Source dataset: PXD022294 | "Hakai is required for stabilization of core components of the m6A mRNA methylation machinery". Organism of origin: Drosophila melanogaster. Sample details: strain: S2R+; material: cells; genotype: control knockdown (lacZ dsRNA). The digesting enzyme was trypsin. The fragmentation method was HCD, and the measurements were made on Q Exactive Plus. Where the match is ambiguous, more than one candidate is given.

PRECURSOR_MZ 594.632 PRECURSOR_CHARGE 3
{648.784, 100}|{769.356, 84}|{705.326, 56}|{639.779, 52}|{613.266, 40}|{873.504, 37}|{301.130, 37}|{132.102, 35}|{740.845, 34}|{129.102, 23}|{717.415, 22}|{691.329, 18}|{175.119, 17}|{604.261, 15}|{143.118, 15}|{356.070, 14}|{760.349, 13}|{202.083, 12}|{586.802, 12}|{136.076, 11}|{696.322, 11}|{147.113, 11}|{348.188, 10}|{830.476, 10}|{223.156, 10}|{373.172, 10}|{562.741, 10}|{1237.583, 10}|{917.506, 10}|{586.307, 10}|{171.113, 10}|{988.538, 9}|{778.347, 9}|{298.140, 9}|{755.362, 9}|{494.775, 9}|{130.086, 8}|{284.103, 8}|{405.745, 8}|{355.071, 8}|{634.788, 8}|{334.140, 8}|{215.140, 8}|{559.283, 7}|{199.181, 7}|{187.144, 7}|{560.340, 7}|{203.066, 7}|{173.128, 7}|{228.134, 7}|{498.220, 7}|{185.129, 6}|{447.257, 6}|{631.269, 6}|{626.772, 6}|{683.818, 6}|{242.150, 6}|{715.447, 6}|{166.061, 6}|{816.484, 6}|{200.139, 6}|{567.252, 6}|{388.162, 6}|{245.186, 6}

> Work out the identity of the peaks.
132.102 y1 +L, 245.186 y2 +I, 301.130 b2 +YH, 388.162 b3 +S, 498.220 b9 2+, 562.741 b10 2+ +E, 613.266 b11 2+ +T, 648.784 b12 2+ +A, 705.326 b13 2+ +L, 740.845 b14 2+ +A, 769.356 b15 2+ +G, 604.261 b11-H2O 2+, 639.779 b12-H2O 2+, 696.322 b13-H2O 2+, 760.349 b15-H2O 2+, 143.118 internal-GI-CO, 171.113 internal-GI, 185.129 internal-AL, 242.150 internal-LAG, 136.076 Y immonium

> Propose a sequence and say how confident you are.
YHSQAAAEHETALAGIL (confident)